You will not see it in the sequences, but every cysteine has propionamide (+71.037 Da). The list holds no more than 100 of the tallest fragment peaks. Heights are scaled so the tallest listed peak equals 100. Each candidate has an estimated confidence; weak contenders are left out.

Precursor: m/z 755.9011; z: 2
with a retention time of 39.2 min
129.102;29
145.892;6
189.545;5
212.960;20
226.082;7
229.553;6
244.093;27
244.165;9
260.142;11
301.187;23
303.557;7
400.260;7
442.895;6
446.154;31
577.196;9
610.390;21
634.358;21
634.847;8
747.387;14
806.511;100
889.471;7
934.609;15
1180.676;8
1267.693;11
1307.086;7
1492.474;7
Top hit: NESDMKPVPIVGPK
Estimated confidence: 99%
Not ruled out: none
Modifications: none; Formula: C66H111N17O21S; Calculated mass: 1509.7861 Da; Precursor error: +1.0 ppm; Intensity explained: 81%; Bond coverage: 9 of 13; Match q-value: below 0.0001; Taxon: Bos taurus; Measured neutral mass: 1509.788 Da
Peak labels:
129.102: y1-18
226.082: b2-18
244.093: b2
244.165: y2
260.142: int MK
301.187: y3
400.260: y4
446.154: b4
577.196: b5
610.390: y6
634.358: y12^2
747.387: precursor-17^2
806.511: y8
934.609: y9
1180.676: y11
1267.693: y12

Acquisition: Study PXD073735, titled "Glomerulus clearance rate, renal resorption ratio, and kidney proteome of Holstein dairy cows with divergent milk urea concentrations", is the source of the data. Sample source (organism): Bos taurus. Sample conditions: strain: German Holstein; material: kidney cortex and medulla; medium: total mixed ration, 15% crude protein. Enzymatic digestion was performed using trypsin. The instrument used was Q Exactive HF.